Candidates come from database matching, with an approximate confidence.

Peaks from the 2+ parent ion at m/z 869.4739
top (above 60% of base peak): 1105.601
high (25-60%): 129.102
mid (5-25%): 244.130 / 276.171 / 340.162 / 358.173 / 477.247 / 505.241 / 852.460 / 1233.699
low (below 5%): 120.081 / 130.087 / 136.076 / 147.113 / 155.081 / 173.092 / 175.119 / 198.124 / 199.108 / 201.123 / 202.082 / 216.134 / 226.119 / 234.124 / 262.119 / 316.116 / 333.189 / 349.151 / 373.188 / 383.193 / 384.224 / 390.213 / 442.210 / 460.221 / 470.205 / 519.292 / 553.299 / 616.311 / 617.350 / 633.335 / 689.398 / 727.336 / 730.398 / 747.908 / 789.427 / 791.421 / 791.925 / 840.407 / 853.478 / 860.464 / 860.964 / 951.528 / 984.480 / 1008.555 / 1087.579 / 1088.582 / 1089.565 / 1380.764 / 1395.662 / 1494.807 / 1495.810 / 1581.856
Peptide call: [+57.0215]-VSNFKPGVYAVSVTGR
Confidence: probable, 90%
Modified residues: carbamidomethylation on the N-terminus | Chemical formula: C78H124N22O23 | Mass error: +7.1 ppm | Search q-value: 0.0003 | Source protein: Transcription elongation factor SPT4 (SUPT4H1, P63272) | Position in protein: 77-92 | Organism: Homo sapiens | Neutral mass: 1736.933 Da
Labelled peaks: 120.081 = imm. F, 129.102 = a(1), 136.076 = imm. Y, 155.081 = PG internal, 175.119 = y(1), 201.123 = VT internal, 202.082 = SN internal, 216.134 = a(2), 226.119 = b(2)-18, 234.124 = NF-28 internal, 244.130 = b(2), 262.119 = NF internal, 276.171 = FK internal, 333.189 = y(3), 340.162 = b(3)-18, 349.151 = SNF internal, 358.173 = b(3), 390.213 = NFK internal, 477.247 = a(4), 505.241 = b(4), 519.292 = y(5), 553.299 = y(11)^2+, 616.311 = b(5)-17, 617.350 = y(12)^2+, 633.335 = b(5), 689.398 = y(7), 730.398 = b(6), 747.908 = y(14)^2+, 791.421 = y(15)^2+, 791.925 = y(15)^2+ 13C, 852.460 = y(8), 860.464 = precursor-18^2+, 860.964 = precursor-17^2+, 951.528 = y(9), 1008.555 = y(10), 1088.582 = y(11)-17, 1105.601 = y(11), 1233.699 = y(12), 1380.764 = y(13), 1494.807 = y(14), 1495.810 = y(14) 13C, 1581.856 = y(15)

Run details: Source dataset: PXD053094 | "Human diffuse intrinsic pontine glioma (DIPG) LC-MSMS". organism=Homo sapiens. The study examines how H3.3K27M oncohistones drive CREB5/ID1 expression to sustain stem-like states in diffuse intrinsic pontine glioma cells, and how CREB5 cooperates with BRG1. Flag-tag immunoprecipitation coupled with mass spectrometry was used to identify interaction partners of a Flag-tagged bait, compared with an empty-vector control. The protein sample was treated with trypsin for digestion. Mass spectrometer: Q Exactive HF. Fragmentation method: HCD.